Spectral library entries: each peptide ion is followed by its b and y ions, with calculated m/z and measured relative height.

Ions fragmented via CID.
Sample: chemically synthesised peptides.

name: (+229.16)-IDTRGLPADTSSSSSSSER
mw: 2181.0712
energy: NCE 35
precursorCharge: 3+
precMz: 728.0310
#m/z;INTENSITY;annotation
343.254;4;b(1)
358.219;4;b(4) 2+
386.729;4;b(5) 2+
443.271;3;b(6) 2+
457.197;5;y(9) 2+
458.281;77;b(2)
478.226;2;y(4)
491.798;2;b(7) 2+
527.316;4;b(8) 2+
559.329;2;b(3)
565.258;3;y(5)
584.830;100;b(9) 2+
635.354;4;b(10) 2+
649.279;6;y(13) 2+
652.290;5;y(6)
678.870;6;b(11) 2+
705.821;6;y(14) 2+
715.430;6;b(4)
739.322;4;y(7)
765.902;4;b(13) 2+
809.418;3;b(14) 2+
812.382;2;y(16) 2+
826.354;8;y(8)
852.934;4;b(15) 2+
862.906;90;y(17) 2+
885.536;4;b(6)
896.450;4;b(16) 2+
913.386;9;y(9)
920.419;3;y(18) 2+
939.966;3;b(17) 2+
1004.487;26;b(18) 2+
1014.433;83;y(10)
1129.460;5;y(11)
1168.652;2;b(9)
1200.497;1;y(12)
1297.550;8;y(13)
1467.656;3;y(15)

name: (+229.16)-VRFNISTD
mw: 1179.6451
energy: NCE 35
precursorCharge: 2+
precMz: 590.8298
#m/z;INTENSITY;annotation
235.092;15;y(2)
322.124;4;y(3)
329.239;6;b(1)
373.729;27;b(4) 2+
426.714;2;y(7) 2+
430.271;19;b(5) 2+
435.209;2;y(4)
473.787;67;b(6) 2+
485.340;10;b(2)
524.311;100;b(7) 2+
549.251;1;y(5)
632.408;3;b(3)
696.320;2;y(6)
746.451;11;b(4)
852.421;8;y(7)
859.535;19;b(5)
946.567;19;b(6)
1047.615;1;b(7)

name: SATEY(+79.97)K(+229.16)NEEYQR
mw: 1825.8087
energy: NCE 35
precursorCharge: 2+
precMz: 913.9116
#m/z;INTENSITY;annotation
303.178;8;y(2)
419.688;2;y(6) 2+
466.241;47;y(3)
552.252;4;b(7) 2+
595.283;47;y(4)
598.317;18;y(7) 2+
616.773;5;b(8) 2+
681.295;3;b(9) 2+
719.832;45;y(8) 2+
724.326;21;y(5)
762.826;2;b(10) 2+
784.353;10;y(9) 2+
826.856;46;b(11) 2+
834.877;100;y(10) 2+
838.369;25;y(6)
870.396;44;y(11) 2+
989.454;14;b(6)
1103.497;11;b(7)
1195.627;4;y(7)
1232.540;39;b(8)
1361.582;36;b(9)
1438.656;5;y(8)
1524.646;14;b(10)
1567.699;2;y(9)
1652.704;21;b(11)
1668.747;6;y(10)

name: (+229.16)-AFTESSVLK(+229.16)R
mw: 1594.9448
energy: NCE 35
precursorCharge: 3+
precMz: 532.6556
#m/z;INTENSITY;annotation
175.119;8;y(1)
266.692;1;y(2) 2+
301.207;8;b(1)
323.234;2;y(3) 2+
372.768;4;y(4) 2+
416.284;4;y(5) 2+
448.276;6;b(2)
459.800;100;y(6) 2+
524.322;2;y(7) 2+
549.323;9;b(3)
574.845;9;y(8) 2+
645.461;2;y(3)
648.380;30;y(9) 2+
678.366;50;b(4)
711.424;67;b(9) 2+
744.529;2;y(4)
765.398;5;b(5)
852.430;9;b(6)
951.498;4;b(7)

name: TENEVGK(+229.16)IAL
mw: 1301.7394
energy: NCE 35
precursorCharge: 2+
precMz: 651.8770
#m/z;INTENSITY;annotation
203.139;1;y(2)
231.098;7;b(2)
316.223;7;y(3)
345.140;4;b(3)
415.289;4;y(6) 2+
474.183;13;b(4)
479.810;1;y(7) 2+
494.269;11;b(7) 2+
536.832;27;y(8) 2+
550.811;54;b(8) 2+
573.251;18;b(5)
586.330;100;b(9) 2+
601.353;2;y(9) 2+
630.273;7;b(6)
673.481;3;y(4)
730.502;31;y(5)
829.571;14;y(6)
958.613;9;y(7)
987.531;10;b(7)
1072.656;2;y(8)
1100.615;2;b(8)

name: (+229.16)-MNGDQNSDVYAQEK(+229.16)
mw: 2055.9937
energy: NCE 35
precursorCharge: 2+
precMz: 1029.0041
#m/z;INTENSITY;annotation
361.211;7;b(1)
376.276;18;y(1)
475.254;10;b(2)
505.318;16;y(2)
532.275;7;b(3)
633.377;22;y(3)
647.302;100;b(4)
704.414;33;y(4)
705.857;1;y(10) 2+
775.361;12;b(5)
867.477;41;y(5)
889.404;16;b(6)
966.546;81;y(6)
976.436;9;b(7)
1081.573;13;y(7)
1091.463;89;b(8)
1168.605;15;y(8)
1190.531;26;b(9)
1282.648;11;y(9)
1353.594;21;b(10)
1410.706;40;y(10)
1424.631;16;b(11)
1525.733;3;y(11)
1552.690;10;b(12)
1582.755;7;y(12)
1681.733;13;b(13)
1696.798;11;y(13)

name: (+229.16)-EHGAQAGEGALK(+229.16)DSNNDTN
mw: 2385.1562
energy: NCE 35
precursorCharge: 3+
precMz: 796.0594
#m/z;INTENSITY;annotation
234.108;1;y(2)
248.639;1;b(2) 2+
277.150;2;b(3) 2+
312.669;4;b(4) 2+
359.213;4;b(1)
376.698;21;b(5) 2+
412.217;17;b(6) 2+
440.727;13;b(7) 2+
463.178;2;y(4)
496.272;12;b(2)
505.249;33;b(8) 2+
533.759;55;b(9) 2+
553.293;4;b(3)
568.773;2;y(8) 2+
569.278;44;b(10) 2+
577.221;4;y(5)
624.330;14;b(4)
625.820;23;b(11) 2+
660.833;2;y(10) 2+
664.253;7;y(6)
689.344;7;y(11) 2+
752.389;98;b(5)
753.865;10;y(12) 2+
779.280;21;y(7)
782.376;4;y(13) 2+
804.449;100;b(12) 2+
817.895;4;y(14) 2+
823.426;14;b(6)
861.962;86;b(13) 2+
880.447;6;b(7)
881.924;4;y(15) 2+
905.478;28;b(14) 2+
945.953;3;y(17) 2+
962.500;42;b(15) 2+
1009.490;16;b(8)
1014.483;2;y(18) 2+
1019.521;20;b(16) 2+
1066.511;4;b(9)
1077.035;18;b(17) 2+
1127.559;2;b(18) 2+
1136.538;18;y(8)
1137.549;14;b(10)
1249.622;10;y(9)
1250.633;9;b(11)
1320.659;2;y(10)
1377.681;5;y(11)

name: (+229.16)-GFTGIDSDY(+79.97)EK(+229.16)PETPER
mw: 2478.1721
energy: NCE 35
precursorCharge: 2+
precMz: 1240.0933
#m/z;INTENSITY;annotation
401.214;5;y(3)
434.260;5;b(2)
502.262;13;y(4)
535.308;7;b(3)
592.329;7;b(4)
631.305;2;y(5)
705.413;14;b(5)
728.357;30;y(6)
729.347;10;y(9) 2+
786.861;1;y(10) 2+
820.440;100;b(6)
830.377;5;y(11) 2+
876.418;2;b(11) 2+
887.890;4;y(12) 2+
907.472;3;b(7)
944.432;1;y(13) 2+
972.943;2;y(14) 2+
989.466;6;b(13) 2+
1022.499;61;b(8)
1023.467;16;y(15) 2+
1039.990;3;b(14) 2+
1085.615;32;y(7)
1088.516;3;b(15) 2+
1097.001;5;y(16) 2+
1153.037;13;b(16) 2+
1214.658;9;y(8)
1265.529;2;b(9)
1394.571;16;b(10)
1457.688;39;y(9)
1572.714;2;y(10)
1659.746;55;y(11)
1751.829;18;b(11)
1774.773;6;y(12)
1887.857;1;y(13)
1944.879;3;y(14)
1977.925;10;b(13)